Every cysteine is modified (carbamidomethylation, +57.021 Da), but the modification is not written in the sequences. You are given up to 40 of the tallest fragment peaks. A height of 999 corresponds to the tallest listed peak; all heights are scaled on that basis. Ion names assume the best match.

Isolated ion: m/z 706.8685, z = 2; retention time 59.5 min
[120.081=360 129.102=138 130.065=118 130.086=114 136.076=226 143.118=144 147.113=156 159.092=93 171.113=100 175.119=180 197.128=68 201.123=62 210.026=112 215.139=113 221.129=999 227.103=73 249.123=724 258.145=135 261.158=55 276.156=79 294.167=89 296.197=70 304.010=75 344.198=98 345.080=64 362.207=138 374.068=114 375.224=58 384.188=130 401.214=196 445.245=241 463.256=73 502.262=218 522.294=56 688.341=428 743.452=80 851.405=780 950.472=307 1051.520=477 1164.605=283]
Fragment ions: 175.119 = y(1) +R, 401.214 = y(3) +PE, 502.262 = y(4) +T, 688.341 = y(5) +W, 851.405 = y(6) +Y, 950.472 = y(7) +V, 1051.520 = y(8) +T, 1164.605 = y(9) +L, 249.123 = b(2) +TF, 362.207 = b(3) +L, 463.256 = b(4) +T, 384.188 = y(3)-17, 344.198 = b(3)-18, 445.245 = b(4)-18, 221.129 = a(2), 197.128 = internal-LT-18, 201.123 = internal-TV, 215.139 = internal-LT, 227.103 = internal-PE, 261.158 = internal-FL, 120.081 = imm(F), 136.076 = imm(Y), 159.092 = imm(W)
Candidate sequences:
1. TFLTVYWTPER (confident)
Modified residues: none | Formula: C68H97N15O18 | Calculated mass: 1411.7136 Da | Mass error: +6.3 ppm | Share of listed intensity explained: 79% | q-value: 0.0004

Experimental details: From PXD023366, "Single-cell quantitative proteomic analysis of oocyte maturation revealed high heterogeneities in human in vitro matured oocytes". Sampled organism(s): Homo sapiens. Single-cell label-free proteomics compared human oocytes at the germinal vesicle (immature) stage with metaphase II oocytes matured in vitro or in vivo, to describe protein changes during maturation and heterogeneity of in vitro matured oocytes. Several oocytes were often taken from the same donor. Conditions of this sample: material: oocyte (single cell); time: germinal vesicle stage; treatment: none (immature). Digestion protease: trypsin. The instrument was Q Exactive HF, and the fragmentation method was HCD.